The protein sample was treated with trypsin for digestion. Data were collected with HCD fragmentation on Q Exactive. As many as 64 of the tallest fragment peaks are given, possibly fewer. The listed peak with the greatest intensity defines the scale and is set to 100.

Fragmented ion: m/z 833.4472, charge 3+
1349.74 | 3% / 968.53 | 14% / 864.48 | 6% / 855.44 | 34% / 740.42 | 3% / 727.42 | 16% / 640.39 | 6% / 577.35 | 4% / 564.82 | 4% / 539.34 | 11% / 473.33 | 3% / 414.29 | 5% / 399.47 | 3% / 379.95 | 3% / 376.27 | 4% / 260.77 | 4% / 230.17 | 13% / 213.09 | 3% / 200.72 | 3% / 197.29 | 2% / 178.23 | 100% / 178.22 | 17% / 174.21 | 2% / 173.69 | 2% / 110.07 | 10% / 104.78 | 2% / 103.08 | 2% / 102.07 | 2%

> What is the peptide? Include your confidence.
[+229.1629]-ALYYDLINNPDIHSTYK[+229.1629]
Assignment confidence: 99%

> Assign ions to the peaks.
110.07 [immonium H], 213.09 [int(PD)], 230.17 [intact tag], 376.27 [y1], 414.29 [b2], 539.34 [y2], 577.35 [b3], 640.39 [y3], 727.42 [y4], 740.42 [b4], 855.44 [b5], 864.48 [y5], 968.53 [b6]

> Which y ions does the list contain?
y1, y2, y3, y4 and y5.

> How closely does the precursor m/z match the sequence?
m/z (calc) = 833.4492; error = -2.4 ppm.

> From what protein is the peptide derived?
Alpha-2 antiplasmin (Serpinf1, Q68G45), residues 107 to 123.

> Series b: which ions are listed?
b2, b3, b4, b5 and b6.